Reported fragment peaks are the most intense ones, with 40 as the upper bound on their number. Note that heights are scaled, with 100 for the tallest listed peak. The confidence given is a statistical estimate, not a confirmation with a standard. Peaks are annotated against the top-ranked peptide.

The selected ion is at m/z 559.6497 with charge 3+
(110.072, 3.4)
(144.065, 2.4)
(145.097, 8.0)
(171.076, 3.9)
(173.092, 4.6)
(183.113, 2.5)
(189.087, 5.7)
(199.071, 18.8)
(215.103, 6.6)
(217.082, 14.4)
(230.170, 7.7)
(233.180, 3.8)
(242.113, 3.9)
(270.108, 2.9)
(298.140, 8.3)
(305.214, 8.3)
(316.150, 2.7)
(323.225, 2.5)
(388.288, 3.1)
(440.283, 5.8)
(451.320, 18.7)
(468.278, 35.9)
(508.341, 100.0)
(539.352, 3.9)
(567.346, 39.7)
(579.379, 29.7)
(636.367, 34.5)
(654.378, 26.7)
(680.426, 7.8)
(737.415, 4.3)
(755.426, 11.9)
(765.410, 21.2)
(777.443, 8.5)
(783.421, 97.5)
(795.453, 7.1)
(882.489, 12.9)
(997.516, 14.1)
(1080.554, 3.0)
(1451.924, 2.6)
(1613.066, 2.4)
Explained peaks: 451.320 y1, 508.341 y2, 579.379 y3, 680.426 y4, 795.453 y5, 468.278 b1, 567.346 b2, 654.378 b3, 783.421 b4, 882.489 b5, 997.516 b6, 777.443 y5-H2O, 636.367 b3-H2O, 765.410 b4-H2O, 1080.554 b7-H2O, 440.283 a1, 539.352 a2, 755.426 a4, 145.097 internal-TA-CO, 173.092 internal-TA, 189.087 internal-SE-CO, 199.071 internal-SE-H2O, 215.103 internal-VD, 217.082 internal-SE, 298.140 internal-VSE-H2O, 316.150 internal-VSE, 305.214 intact tag
Top candidate: (+304.21)-YVSEVDTAGK(+304.21) 0.99
Calculated mass: 1675.9278 Da; Precursor error: -0.3 ppm; Explained intensity: 92%; Backbone bonds with an ion: 9 of 9; Species: Python bivittatus; Observed mass: 1675.927 Da; Order not shown by the fragments: none

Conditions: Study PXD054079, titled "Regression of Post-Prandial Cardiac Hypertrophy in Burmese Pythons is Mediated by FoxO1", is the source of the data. This sample is of Python bivittatus origin. Sample details: material: heart ventricle tissue; mixed: pooled feeding timepoints (TMT multiplex). For digestion, trypsin was used. Mass spectrometer used: Q Exactive HF-X. The peak lists were processed by MaxQuant, which moves fragments of known charge to their 1+ m/z.